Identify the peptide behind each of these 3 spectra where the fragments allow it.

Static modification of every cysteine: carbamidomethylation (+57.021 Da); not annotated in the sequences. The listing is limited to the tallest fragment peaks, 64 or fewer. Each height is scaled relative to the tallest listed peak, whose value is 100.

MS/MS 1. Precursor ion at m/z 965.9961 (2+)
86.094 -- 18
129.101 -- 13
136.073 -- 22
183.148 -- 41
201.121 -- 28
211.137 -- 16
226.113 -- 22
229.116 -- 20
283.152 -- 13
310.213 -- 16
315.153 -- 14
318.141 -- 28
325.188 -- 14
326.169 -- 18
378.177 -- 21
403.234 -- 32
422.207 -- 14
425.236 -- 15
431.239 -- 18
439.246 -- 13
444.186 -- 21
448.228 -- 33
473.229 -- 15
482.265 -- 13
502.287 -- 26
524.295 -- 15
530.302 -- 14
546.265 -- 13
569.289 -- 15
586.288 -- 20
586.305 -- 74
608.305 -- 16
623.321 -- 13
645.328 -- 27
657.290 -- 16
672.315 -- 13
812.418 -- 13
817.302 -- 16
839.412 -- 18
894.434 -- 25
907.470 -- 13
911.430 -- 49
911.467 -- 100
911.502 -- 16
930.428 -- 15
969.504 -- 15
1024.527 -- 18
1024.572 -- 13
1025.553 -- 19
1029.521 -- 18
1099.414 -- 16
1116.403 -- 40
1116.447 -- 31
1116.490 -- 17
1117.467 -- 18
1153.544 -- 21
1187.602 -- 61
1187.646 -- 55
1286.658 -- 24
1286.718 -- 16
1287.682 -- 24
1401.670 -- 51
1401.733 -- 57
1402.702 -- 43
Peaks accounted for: y4 at 586.305 | y7 at 911.467 | y8 at 1024.527 | y9 at 1187.602 | y10 at 1286.658 | y11 at 1401.733 | b3 at 318.141 | b4 at 431.239 | b5 at 530.302 | b6 at 645.328 | b8 at 907.470 | y3-NH3 at 422.207 | y7-NH3 at 894.434 | a4 at 403.234 | int. PIV at 310.213 | imm. L/I at 86.094 | imm. Y at 136.073
Match: YGPIVDVYIPLDFYTR
Certainty: 0.90

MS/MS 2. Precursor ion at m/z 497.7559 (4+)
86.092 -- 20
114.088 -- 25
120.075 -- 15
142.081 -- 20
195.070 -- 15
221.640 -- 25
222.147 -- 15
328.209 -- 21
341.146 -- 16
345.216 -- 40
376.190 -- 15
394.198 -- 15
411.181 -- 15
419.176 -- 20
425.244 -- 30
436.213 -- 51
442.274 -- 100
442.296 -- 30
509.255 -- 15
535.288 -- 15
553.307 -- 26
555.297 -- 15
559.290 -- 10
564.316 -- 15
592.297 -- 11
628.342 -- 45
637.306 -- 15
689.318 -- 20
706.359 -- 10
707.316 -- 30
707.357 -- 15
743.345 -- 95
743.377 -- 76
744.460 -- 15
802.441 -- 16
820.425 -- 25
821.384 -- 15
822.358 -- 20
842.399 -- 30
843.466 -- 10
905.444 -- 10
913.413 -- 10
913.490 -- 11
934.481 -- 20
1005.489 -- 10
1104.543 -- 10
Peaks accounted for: y4 at 442.274 | y4++ at 221.640 | y6 at 628.342 | y7 at 743.377 | y9 at 913.490 | b5 at 553.307 | y4-NH3 at 425.244 | b4-H2O at 436.213 | b5-H2O at 535.288 | int. FDI at 376.190
Match: (+42.01)-VNPTVFFDIAVDGEPLGR
Certainty: 0.90

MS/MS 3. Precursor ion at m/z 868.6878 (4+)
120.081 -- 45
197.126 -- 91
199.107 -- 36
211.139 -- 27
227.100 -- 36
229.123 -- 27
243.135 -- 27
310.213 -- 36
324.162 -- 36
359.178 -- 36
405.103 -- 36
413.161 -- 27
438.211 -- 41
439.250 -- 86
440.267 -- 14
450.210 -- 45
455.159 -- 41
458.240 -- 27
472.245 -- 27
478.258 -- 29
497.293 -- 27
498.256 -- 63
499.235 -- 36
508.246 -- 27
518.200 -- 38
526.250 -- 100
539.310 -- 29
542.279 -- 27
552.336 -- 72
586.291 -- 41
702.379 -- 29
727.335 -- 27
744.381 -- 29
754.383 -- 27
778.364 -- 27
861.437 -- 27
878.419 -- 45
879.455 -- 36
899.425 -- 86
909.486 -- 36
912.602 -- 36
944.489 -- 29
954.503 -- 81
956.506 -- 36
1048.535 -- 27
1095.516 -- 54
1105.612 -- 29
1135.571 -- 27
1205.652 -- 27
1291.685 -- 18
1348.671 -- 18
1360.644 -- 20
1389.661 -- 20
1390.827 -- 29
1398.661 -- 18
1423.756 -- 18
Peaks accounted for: y6 at 702.379 | y8 at 944.489 | b2 at 197.126 | b4 at 439.250 | y16-NH3++ at 879.455 | b17-NH3++ at 954.503
Match: VPELTTCQELGRSLLLNKSAMADEIQAQLDK
Certainty: 0.45

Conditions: Biological source: Homo sapiens. Recorded for this sample: material: induced pluripotent stem cells; strain: 32R1-P32. Proteins were proteolysed with trypsin. These spectra were measured on TripleTOF 5600.